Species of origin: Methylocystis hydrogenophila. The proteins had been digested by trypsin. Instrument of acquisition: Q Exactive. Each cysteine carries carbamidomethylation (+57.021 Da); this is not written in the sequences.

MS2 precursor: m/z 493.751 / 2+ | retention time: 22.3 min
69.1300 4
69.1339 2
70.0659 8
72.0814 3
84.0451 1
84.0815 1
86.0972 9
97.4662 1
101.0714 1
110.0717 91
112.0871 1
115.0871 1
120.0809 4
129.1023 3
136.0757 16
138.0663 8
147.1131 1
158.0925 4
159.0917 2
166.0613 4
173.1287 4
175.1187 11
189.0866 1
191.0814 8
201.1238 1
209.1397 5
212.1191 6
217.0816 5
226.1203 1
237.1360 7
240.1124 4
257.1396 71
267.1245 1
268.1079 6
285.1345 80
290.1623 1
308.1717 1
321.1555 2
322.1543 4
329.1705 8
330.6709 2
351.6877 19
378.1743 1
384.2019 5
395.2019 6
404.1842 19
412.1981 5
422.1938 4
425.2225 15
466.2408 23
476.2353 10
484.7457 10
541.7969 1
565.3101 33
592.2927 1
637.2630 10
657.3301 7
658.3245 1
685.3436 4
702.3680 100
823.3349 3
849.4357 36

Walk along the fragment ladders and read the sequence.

From precursor m/z 493.751 and charge 2+, the neutral mass comes to 985.487 Da.

y ladder, read from the C-terminal end, beginning with water plus a proton (19.018):
y1 175.1187: +156.1009 = R
y3 395.2019: +220.0832 = a mass that would fit G + Y
y4 466.2408: +71.0389 = A
y5 565.3101: +99.0693 = V
y6 702.3680: +137.0579 = H
y7 849.4357: +147.0677 = F
How far from the last y ion to MH+? 137.06 = H

In the b series, reading runs from the N-terminus and begins at a proton (1.007):
b2 285.1345: +284.1272 = a mass that would fit F + H
b3 422.1938: +137.0593 = H
b5 592.2927: +170.0989 = a mass that would fit A + V, or G + L/I
Last b -> MH+ - H2O (whole peptide): 376.19 = a gap, left open

Partial sequence: HFHVA[220.0832 Da]R.

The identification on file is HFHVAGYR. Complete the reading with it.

GY accounts for the 220.0832 gap (calc. 220.085).
Peptide mass: 985.488 Da (calculated).

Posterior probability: 99%
Ion assignments: 72.08 V immonium, 110.07 H immonium, 112.09 R-NH3 immonium, 120.08 F immonium, 136.08 Y immonium, 158.09 y1-NH3, 175.12 y1, 209.14 int(HV-CO), 237.14 int(HV), 257.14 a2, 267.12 b2-H2O, 285.13 b2, 308.17 int(HVA), 321.16 y2-NH3, 351.69 y6 2+, 378.17 y3-NH3, 384.20 int(FHV), 395.20 y3, 404.18 b3-H2O, 422.19 b3, 425.22 y7 2+, 466.24 y4, 484.75 p-H2O 2+, 565.31 y5, 592.29 b5, 685.34 y6-NH3, 702.37 y6, 849.44 y7